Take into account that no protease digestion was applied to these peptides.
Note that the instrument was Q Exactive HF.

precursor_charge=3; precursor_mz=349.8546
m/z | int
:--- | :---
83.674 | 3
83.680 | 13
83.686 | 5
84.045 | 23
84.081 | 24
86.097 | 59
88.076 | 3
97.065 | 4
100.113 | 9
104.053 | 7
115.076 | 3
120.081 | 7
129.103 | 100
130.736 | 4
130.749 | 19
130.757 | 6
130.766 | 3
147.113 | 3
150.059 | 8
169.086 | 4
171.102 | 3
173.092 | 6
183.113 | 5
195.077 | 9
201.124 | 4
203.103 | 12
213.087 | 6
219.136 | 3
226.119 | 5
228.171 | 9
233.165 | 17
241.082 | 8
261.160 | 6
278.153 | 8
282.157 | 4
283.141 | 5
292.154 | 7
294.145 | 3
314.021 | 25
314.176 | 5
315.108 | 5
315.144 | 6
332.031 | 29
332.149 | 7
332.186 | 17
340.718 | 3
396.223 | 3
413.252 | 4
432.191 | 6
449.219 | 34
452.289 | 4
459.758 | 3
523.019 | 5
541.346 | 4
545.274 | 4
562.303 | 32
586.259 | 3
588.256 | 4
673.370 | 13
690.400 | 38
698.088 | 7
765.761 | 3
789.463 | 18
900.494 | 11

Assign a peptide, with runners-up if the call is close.
EEVKIGNKM
Reliability: high

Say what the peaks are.
- imm(L/I), 86.097
- y6, 690.400
- y4, 449.219
- y5, 562.303
- imm(K-NH3), 84.081
- imm(E-H2O), 84.045
- y7, 789.463
- y6-NH3, 673.370
- y8-H2O, 900.494
- y2, 278.153
- b2-H2O, 241.082
- y1, 150.059
- imm(M), 104.053
- y4-NH3, 432.191
- internal KIGN, 413.252
- y5-NH3, 545.274
- y8^2, 459.758

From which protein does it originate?
Septin-11 (SEPTIN11, Q9NVA2), residues 241 to 249.